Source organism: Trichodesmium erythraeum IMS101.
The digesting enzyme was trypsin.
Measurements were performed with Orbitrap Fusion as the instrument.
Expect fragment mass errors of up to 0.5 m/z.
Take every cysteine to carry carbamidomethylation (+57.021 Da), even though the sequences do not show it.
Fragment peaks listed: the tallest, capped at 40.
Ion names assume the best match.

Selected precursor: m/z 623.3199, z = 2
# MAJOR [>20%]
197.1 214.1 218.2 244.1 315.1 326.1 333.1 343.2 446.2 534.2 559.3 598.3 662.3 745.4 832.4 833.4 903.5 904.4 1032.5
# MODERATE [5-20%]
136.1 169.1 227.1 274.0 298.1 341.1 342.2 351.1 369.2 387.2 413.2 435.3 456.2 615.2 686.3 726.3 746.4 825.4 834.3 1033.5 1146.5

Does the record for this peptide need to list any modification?
No reportable modification.

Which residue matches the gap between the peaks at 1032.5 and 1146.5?
The gap comes to 114.0. The residue that fits is asparagine (N), residue mass 114.0.

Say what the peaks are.
197.1 b2-NH3+
214.1 b2+
218.2 y2+
315.1 a3+ or y3-H2O+
326.1 b3-NH3+
333.1 y3+
343.2 b3+
446.2 y4+
559.3 y5+
615.2 prec-NH3++
745.4 y7+
746.4 y7+ 13C
832.4 y8+
833.4 y8+ 13C
903.5 y9+
904.4 y9+ 13C
1032.5 y10+
1033.5 y10+ 13C
1146.5 y11+

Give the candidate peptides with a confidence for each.
VNEASGEILDAK
Estimated confidence: near certain, 99%

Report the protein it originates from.
Nitrogen fixation protein NifU (nifU, Q9KJL8), residues 50 to 61 (shared; other genes: 1).

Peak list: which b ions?
b2 and b3.